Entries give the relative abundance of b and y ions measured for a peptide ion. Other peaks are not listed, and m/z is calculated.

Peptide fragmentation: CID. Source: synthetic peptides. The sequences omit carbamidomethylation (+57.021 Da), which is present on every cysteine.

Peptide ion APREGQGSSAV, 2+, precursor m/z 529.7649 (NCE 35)
<pre>
169.097	20 "b2"
189.123	128 "y2"
276.155	68 "y3"
325.198	103 "b3"
348.675	31 "b7++"
363.187	31 "y4"
392.191	53 "b8++"
420.209	59 "y5"
435.707	302 "b9++"
445.720	15 "y9++"
454.241	152 "b4"
471.225	999 "b10++"
494.246	257 "y10++"
548.267	9 "y6"
605.289	41 "y7"
639.321	203 "b6"
696.342	105 "b7"
734.332	35 "y8"
783.374	274 "b8"
870.406	288 "b9"
890.433	45 "y9"
941.444	117 "b10"
</pre>

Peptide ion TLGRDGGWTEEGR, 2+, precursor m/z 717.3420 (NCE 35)
<pre>
215.139	23 "b2"
232.140	331 "y2"
272.160	56 "b3"
329.169	20 "b7++"
361.183	283 "y3"
389.180	28 "y6++"
422.209	6 "b8++"
428.262	138 "b4"
446.201	170 "y8++"
490.226	84 "y4"
537.254	26 "b10++"
543.289	719 "b5"
581.765	40 "y10++"
591.273	179 "y5"
600.310	75 "b6"
601.775	59 "b11++"
610.276	88 "y11++"
630.286	61 "b12++"
657.331	87 "b7"
666.818	55 "y12++"
777.353	72 "y6"
834.374	115 "y7"
843.411	113 "b8"
891.396	999 "y8"
944.458	105 "b9"
1006.422	336 "y9"
1073.501	492 "b10"
1162.524	7 "y10"
1202.544	798 "b11"
1219.545	7 "y11"
1259.565	153 "b12"
1332.629	3 "y12"
</pre>

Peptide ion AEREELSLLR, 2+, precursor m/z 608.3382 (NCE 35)
<pre>
175.119	77 "y1"
201.087	23 "b2"
288.203	212 "y2"
357.188	84 "b3"
401.287	71 "y3"
408.198	9 "b7++"
464.740	13 "b8++"
486.231	86 "b4"
488.319	126 "y4"
508.298	999 "y8++"
521.282	14 "b9++"
572.820	101 "y9++"
601.403	291 "y5"
615.273	125 "b5"
728.357	83 "b6"
730.446	167 "y6"
815.389	105 "b7"
859.488	273 "y7"
928.473	287 "b8"
1015.589	7 "y8"
1041.557	384 "b9"
</pre>

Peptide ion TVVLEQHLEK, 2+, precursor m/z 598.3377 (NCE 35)
<pre>
201.123	156 "b2"
276.155	42 "y2"
300.192	139 "b3"
389.239	68 "y3"
392.203	9 "y6++"
413.276	34 "b4"
448.745	65 "y7++"
498.280	999 "y8++"
525.285	12 "b9++"
526.298	106 "y4"
542.318	32 "b5"
547.814	50 "y9++"
654.357	146 "y5"
670.377	17 "b6"
783.400	409 "y6"
807.436	64 "b7"
896.484	477 "y7"
920.520	110 "b8"
995.552	486 "y8"
1049.563	123 "b9"
1094.620	1 "y9"
</pre>

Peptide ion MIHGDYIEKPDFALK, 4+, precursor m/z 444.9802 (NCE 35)
<pre>
147.113	28 "y1"
166.121	7 "y3++"
191.599	6 "b3++"
245.132	13 "b2"
260.197	32 "y2"
273.497	3 "y7+++"
277.623	104 "b5++"
297.168	1 "y5++"
316.511	9 "y8+++"
331.234	64 "y3"
345.695	265 "y6++"
359.155	53 "b6++"
363.180	2 "b9+++"
382.191	33 "b3"
395.530	10 "b10+++"
408.561	125 "y10+++"
409.742	85 "y7++"
439.212	1 "b4"
465.910	996 "y12+++"
474.263	999 "y8++"
478.302	77 "y4"
480.218	13 "b8++"
482.896	5 "b12+++"
530.805	426 "y9++"
544.266	33 "b9++"
544.269	33 "b14+++"
554.239	91 "b5"
592.792	2 "b10++"
593.329	30 "y5"
612.337	179 "y10++"
650.306	94 "b11++"
690.382	304 "y6"
698.361	143 "y12++"
717.302	337 "b6"
723.840	90 "b12++"
759.358	147 "b13++"
766.891	11 "y13++"
815.900	1 "b14++"
818.477	18 "y7"
823.433	1 "y14++"
830.387	23 "b7"
947.520	8 "y8"
959.429	23 "b8"
1060.604	1 "y9"
1087.524	1 "b9"
</pre>

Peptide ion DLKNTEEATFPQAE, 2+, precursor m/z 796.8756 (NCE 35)
<pre>
229.118	1 "b2"
347.156	10 "y3"
357.213	10 "b3"
444.209	827 "y4"
451.217	2 "b8++"
471.256	8 "b4"
572.304	18 "b5"
575.275	2 "b10++"
591.277	270 "y5"
623.801	7 "b11++"
682.820	23 "y12++"
687.830	22 "b12++"
692.325	99 "y6"
701.346	62 "b6"
723.349	228 "b13++"
739.362	56 "y13++"
763.362	99 "y7"
830.389	79 "b7"
892.405	66 "y8"
901.426	128 "b8"
1002.474	250 "b9"
1021.447	16 "y9"
1122.495	10 "y10"
1149.542	999 "b10"
1236.538	25 "y11"
1246.595	9 "b11"
1364.633	4 "y12"
1374.654	20 "b12"
1445.691	2 "b13"
</pre>

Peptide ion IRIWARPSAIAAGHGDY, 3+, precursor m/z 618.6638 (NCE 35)
<pre>
182.081	28 "y1"
192.142	1 "b3++"
246.098	1 "y4++"
270.192	28 "b2"
285.182	1 "b4++"
297.108	12 "y2"
310.127	28 "y6++"
320.700	2 "b5++"
345.646	4 "y7++"
354.130	18 "y3"
383.277	7 "b3"
398.751	184 "b6++"
402.188	2 "y8++"
447.277	6 "b7++"
481.222	6 "y10++"
526.312	66 "b9++"
548.210	64 "y5"
569.356	95 "b4"
582.854	100 "b10++"
607.799	7 "y12++"
619.247	3 "y6"
640.393	129 "b5"
643.318	9 "y13++"
653.891	204 "b12++"
682.401	999 "b13++"
690.284	42 "y7"
736.357	14 "y14++"
750.931	374 "b14++"
779.442	94 "b15++"
792.900	106 "y15++"
796.494	23 "b6"
803.368	18 "y8"
836.955	86 "b16++"
874.405	9 "y9"
893.547	2 "b7"
961.437	4 "y10"
1051.616	2 "b9"
1058.490	46 "y11"
1164.700	1 "b10"
1306.774	1 "b12"
1363.796	1 "b13"
</pre>